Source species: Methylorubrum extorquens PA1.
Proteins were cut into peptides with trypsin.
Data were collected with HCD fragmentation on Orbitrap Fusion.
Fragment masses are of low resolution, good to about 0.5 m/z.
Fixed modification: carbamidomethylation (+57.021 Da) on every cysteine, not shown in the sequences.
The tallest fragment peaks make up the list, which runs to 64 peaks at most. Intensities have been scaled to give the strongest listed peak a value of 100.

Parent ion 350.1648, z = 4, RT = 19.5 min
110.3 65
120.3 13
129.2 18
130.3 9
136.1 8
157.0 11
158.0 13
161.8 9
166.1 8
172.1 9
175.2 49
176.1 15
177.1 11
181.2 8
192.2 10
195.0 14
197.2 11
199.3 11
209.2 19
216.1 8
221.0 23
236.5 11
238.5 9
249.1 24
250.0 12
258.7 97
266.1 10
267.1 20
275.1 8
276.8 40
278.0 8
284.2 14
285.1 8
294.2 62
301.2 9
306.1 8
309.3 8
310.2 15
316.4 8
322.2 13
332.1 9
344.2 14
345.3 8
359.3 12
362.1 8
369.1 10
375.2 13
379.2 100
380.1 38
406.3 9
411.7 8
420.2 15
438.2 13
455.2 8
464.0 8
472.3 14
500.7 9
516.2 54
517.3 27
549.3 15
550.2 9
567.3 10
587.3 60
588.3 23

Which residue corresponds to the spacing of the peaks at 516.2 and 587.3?
The step is 71.1; alanine (A) has residue mass 71.0 and matches it.

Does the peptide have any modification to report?
No, none.

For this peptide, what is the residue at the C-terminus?
Arginine [R].

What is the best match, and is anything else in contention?
MEHGNEIAHGFR
Reliability: 99%
Not ruled out: -

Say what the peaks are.
175.2 = y1; 322.2 = y2; 379.2 = y3; 516.2 = y4; 258.7 = y4^2; 587.3 = y5; 294.2 = y5^2; 472.3 = y8^2; 500.7 = y9^2; 455.2 = b4; 406.3 = b7^2 or y7-H2O^2; 110.3 = imm. H; 120.3 = imm. F; 588.3 = y5 isotope

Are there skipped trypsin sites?
None present.

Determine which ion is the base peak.
m/z 379.2 is y3: the last 3 residues (GFR), charge 1+.

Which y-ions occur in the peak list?
y1, y2, y3, y4, y5, y8 and y9.

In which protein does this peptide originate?
MBL fold metallo-hydrolase (KEC54_23470, A0AAX3WFM1), residues 168 to 179; it is shared, with other genes numbering 2.